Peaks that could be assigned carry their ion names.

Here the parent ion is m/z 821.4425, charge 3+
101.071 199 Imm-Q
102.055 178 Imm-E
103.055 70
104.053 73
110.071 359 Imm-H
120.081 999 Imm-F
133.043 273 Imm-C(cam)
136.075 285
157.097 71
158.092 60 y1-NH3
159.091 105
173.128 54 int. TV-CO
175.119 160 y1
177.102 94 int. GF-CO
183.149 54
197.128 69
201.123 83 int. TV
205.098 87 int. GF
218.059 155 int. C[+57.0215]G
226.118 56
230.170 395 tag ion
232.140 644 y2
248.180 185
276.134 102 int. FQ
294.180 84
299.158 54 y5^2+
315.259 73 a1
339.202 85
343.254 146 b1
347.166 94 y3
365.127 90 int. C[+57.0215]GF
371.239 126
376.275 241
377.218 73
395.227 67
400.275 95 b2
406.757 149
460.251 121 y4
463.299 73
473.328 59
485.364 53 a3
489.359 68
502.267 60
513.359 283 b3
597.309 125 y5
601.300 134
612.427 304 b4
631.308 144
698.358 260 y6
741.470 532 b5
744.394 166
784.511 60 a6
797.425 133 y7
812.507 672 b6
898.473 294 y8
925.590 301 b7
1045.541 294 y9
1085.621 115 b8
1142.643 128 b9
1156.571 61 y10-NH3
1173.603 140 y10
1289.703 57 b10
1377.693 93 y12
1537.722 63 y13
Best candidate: [+229.1629]-IGLVEALC[+57.0215]GFQFTVTHLDGR
P(correct): 0.99
Mods: a TMT 6/10/11-plex tag on the N-terminus and carbamidomethylation on C8 | Monoisotopic mass: 2461.2991 Da | Precursor error: +2.7 ppm | Bond coverage: 19 of 19 | Species: Oreochromis niloticus

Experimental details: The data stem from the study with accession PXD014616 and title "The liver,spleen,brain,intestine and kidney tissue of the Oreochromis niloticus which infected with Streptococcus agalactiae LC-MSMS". Source species: Oreochromis niloticus niloticus. Conditions of this sample: fraction: 10. Protein digestion was performed with trypsin. MS instrument: Q Exactive | fragmentation: HCD.